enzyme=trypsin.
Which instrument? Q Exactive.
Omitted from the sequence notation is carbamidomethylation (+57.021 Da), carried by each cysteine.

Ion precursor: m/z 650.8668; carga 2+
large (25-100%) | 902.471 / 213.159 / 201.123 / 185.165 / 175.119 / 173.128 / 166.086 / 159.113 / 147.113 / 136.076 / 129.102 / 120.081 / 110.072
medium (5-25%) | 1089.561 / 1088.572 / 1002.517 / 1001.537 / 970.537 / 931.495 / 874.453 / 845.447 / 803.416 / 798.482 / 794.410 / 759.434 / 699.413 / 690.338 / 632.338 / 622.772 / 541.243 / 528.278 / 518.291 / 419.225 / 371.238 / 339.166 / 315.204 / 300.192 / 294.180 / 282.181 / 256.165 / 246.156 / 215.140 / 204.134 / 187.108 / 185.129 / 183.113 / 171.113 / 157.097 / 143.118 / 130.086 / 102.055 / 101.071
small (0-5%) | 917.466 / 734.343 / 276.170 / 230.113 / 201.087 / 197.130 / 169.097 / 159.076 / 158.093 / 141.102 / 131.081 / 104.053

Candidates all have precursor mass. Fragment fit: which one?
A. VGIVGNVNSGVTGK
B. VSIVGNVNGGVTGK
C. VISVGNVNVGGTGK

Option: C; peptide: VISVGNVNVGGTGK. Series b and y, matched ions: 3 for A, 9 for B and 11 for C.

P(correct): 99%
Explained peaks: 129.102 y1-H2O | 130.086 y1-NH3 | 147.113 y1 | 185.165 a2 | 187.108 y2-NH3 | 204.134 y2 | 213.159 b2 | 282.181 b3-H2O | 300.192 b3 | 419.225 y5 | 518.291 y6 | 632.338 y7 | 845.447 y9 | 902.471 y10 | 1001.537 y11 | 1088.572 y12